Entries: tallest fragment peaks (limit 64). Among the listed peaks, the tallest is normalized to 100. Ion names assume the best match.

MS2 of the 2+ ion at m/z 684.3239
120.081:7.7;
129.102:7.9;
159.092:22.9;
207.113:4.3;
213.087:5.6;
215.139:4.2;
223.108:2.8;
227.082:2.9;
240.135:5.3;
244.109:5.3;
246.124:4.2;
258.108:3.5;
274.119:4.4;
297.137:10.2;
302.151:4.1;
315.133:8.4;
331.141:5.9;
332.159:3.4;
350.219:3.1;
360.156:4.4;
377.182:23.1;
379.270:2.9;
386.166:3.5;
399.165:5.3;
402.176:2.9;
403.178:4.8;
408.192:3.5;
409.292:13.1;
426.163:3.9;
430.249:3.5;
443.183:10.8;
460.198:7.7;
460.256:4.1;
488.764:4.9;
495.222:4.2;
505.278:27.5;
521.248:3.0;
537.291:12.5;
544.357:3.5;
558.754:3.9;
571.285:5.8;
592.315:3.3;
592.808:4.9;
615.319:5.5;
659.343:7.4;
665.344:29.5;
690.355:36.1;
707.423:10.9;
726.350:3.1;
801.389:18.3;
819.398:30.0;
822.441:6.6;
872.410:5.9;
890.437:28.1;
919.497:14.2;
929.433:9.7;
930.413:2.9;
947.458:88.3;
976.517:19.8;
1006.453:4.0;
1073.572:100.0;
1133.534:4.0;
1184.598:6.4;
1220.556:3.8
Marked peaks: y2 +FG = 223.108, y4 +PG = 377.182, y5 +K = 505.278, y7 +GQ = 690.355, y8 +E = 819.398, y9 +A = 890.437, y10 +G = 947.458, y11 +W = 1133.534, y12 +S = 1220.556, y8-18 = 801.389, y11-17^2 = 558.754, b3-18 = 403.178, b4-18 = 460.198, a2 = 207.113, internal WG = 244.109, internal SW-28 = 246.124, internal GAE = 258.108, internal SW = 274.119, internal PGF = 302.151, internal SWG = 331.141, internal AEGQ = 386.166, internal SWGA = 402.176, imm. F = 120.081, imm. W = 159.092
Peptide call: FSWGAEGQKPGFG 99%
Modified residues: none; Elemental formula: C64H86N16O18; Monoisotopic mass: 1366.6306 Da; Precursor mass error: +1.9 ppm; Backbone bonds with an ion: 9 of 12; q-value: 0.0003; Measured neutral mass: 1366.633 Da; Cleavage: one end was not made by the enzyme

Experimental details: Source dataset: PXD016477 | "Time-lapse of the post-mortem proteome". The biological source of the sample is Mus musculus. The sample: strain: CBB6F1; material: mandible (dentary); genotype: wild type; treatment: post-mortem at 21 °C; time: 24 h post-mortem. The proteins underwent trypsin digestion. Instrument used: Q Exactive.